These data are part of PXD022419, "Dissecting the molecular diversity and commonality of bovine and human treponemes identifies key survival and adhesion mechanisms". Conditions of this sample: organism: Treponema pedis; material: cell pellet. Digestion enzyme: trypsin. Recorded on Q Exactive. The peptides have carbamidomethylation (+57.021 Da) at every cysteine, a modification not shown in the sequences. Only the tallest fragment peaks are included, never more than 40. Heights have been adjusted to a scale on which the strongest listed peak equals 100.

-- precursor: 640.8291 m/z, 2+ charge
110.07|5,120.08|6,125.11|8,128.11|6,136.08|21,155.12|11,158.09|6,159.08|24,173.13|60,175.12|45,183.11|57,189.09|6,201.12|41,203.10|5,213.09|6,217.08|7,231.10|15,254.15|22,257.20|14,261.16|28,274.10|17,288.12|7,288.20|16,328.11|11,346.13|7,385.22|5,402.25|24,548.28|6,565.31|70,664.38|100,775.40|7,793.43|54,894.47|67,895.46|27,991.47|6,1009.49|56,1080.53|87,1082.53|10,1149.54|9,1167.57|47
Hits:
  LSADTEVYNLR (confident, 99%)
Mods: none
Molecular formula: C55H89N15O20
Monoisotopic mass: 1279.6408 Da
Bond coverage: 10 of 10
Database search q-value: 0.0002
Protein match: Elongation factor G (TPE_1984, S6A120)
Observed mass: 1279.644 Da
Order not fixed by the main ion series: none
Assigned peaks: immonium Y 136.08, y1-NH3 158.09, int(SA) 159.08, a2 173.13, y1 175.12, b2-H2O 183.11, int(DT-CO) 189.09, b2 201.12, int(TE-CO) 203.10, int(TE-H2O) 213.09, int(DT) 217.08, int(TE) 231.10, b3-H2O 254.15, int(SAD) 274.10, int(ADT) 288.12, y2 288.20, int(DTE-H2O) 328.11, int(DTE) 346.13, y3-NH3 385.22, y3 402.25, y4-NH3 548.28, y4 565.31, y5 664.38, y6 793.43, y7 894.47, y8 1009.49, y9 1080.53, y10-H2O 1149.54, y10 1167.57